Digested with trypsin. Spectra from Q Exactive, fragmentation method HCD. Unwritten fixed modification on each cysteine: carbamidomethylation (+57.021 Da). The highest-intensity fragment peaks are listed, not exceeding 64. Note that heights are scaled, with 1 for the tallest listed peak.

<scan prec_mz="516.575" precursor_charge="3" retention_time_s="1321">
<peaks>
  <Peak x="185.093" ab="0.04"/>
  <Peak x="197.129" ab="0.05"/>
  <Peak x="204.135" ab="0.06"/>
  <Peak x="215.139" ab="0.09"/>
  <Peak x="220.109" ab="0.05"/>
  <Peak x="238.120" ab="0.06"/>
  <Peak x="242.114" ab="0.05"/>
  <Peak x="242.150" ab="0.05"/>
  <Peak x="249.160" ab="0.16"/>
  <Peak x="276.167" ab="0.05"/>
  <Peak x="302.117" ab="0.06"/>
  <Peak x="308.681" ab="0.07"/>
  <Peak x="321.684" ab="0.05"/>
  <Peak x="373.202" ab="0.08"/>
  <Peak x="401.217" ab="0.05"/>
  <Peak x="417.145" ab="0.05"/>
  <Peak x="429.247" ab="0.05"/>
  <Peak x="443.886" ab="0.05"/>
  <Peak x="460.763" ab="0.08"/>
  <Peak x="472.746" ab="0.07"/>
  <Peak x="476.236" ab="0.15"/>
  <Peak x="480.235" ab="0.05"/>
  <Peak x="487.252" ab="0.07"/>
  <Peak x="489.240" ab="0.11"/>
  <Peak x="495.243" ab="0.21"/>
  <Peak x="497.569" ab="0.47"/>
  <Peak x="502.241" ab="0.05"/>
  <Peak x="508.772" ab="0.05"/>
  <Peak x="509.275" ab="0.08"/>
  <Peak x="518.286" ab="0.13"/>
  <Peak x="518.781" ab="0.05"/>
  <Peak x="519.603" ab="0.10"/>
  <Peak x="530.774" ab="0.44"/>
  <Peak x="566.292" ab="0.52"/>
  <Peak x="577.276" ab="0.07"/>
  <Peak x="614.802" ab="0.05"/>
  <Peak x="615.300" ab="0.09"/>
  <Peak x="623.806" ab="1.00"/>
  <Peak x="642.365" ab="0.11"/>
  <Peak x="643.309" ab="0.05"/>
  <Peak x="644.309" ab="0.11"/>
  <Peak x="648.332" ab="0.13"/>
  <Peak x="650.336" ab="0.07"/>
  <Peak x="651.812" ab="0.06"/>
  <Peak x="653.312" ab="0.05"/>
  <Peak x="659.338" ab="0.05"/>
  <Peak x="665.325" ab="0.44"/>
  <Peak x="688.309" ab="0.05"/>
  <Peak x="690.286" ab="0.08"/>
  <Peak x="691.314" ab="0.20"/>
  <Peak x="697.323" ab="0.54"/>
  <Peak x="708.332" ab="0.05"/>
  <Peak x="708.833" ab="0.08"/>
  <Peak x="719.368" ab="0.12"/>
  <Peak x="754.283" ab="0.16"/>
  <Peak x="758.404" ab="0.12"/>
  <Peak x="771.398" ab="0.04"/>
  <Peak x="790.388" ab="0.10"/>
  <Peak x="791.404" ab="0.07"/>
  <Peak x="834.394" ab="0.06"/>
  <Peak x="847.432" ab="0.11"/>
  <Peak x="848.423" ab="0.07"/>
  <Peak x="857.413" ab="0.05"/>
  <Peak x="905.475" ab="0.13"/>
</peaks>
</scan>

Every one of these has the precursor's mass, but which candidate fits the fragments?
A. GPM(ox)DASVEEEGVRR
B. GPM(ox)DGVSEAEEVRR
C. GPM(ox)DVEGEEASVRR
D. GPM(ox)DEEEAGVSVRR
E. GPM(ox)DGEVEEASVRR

Answer: A

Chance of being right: 99%
Interpreted peaks:
* 308.681 = y5 2+
* 373.202 = y6 2+
* 487.252 = y8 2+
* 530.774 = y9 2+
* 566.292 = y10 2+
* 623.806 = y11 2+
* 697.323 = y12 2+
* 497.569 = y13 3+
* 302.117 = b3
* 417.145 = b4
* 857.413 = y7-NH3
* 614.802 = y11-H2O 2+
* 665.325 = y12-CH4SO 2+
* 238.120 = b3-CH4SO
* 495.243 = precursor-CH4SO 3+